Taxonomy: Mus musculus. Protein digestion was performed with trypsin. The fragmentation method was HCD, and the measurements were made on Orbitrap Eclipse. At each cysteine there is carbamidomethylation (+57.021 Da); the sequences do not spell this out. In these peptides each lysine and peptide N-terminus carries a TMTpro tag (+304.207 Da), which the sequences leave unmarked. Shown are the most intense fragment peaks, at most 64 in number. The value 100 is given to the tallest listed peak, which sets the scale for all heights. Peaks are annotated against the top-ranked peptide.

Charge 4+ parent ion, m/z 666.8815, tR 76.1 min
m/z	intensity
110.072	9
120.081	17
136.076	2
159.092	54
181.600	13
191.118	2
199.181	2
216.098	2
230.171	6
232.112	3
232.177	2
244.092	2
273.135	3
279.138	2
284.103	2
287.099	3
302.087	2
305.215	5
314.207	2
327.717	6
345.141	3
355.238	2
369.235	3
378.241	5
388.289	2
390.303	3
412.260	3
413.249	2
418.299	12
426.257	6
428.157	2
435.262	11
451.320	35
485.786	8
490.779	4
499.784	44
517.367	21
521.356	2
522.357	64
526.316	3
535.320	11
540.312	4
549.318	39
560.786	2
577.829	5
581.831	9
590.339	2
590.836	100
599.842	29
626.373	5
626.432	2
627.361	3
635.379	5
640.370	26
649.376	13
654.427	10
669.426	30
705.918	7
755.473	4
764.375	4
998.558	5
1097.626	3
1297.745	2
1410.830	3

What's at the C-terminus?
It is lysine (K).

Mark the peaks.
m/z 110.07: imm. H
m/z 120.08: imm. F
m/z 159.09: imm. W
m/z 216.10: int. TN
m/z 244.09: int. NE
m/z 287.10: int. GDN
m/z 305.22: intact tag
m/z 314.21: int. TVL
m/z 327.72: b3++
m/z 345.14: int. TNE
m/z 369.24: b4-H2O++
m/z 378.24: b4++
m/z 390.30: a1
m/z 418.30: b1
m/z 426.26: b5-H2O++
m/z 435.26: b5++
m/z 451.32: y1
m/z 490.78: b6-H2O++
m/z 499.78: b6++
m/z 517.37: b2
m/z 522.36: y2
m/z 540.31: b7-H2O++
m/z 549.32: b7++
m/z 590.84: b8-H2O++
m/z 599.84: b8++
m/z 626.43: a3
m/z 640.37: b9-H2O++
m/z 649.38: b9++
m/z 654.43: b3
m/z 669.43: y3
m/z 705.92: b10++
m/z 755.47: b4
m/z 998.56: b6
m/z 1097.63: b7
m/z 1297.75: b9
m/z 1410.83: b10

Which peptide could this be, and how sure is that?
* LVHTNEVTVLLGDNWFAK (0.99)

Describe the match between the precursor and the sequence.
Expected m/z 666.8806; deviation +1.4 ppm.

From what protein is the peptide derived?
Unconventional prefoldin RPB5 interactor (Uri1, Q3TLD5), residues 88 to 105.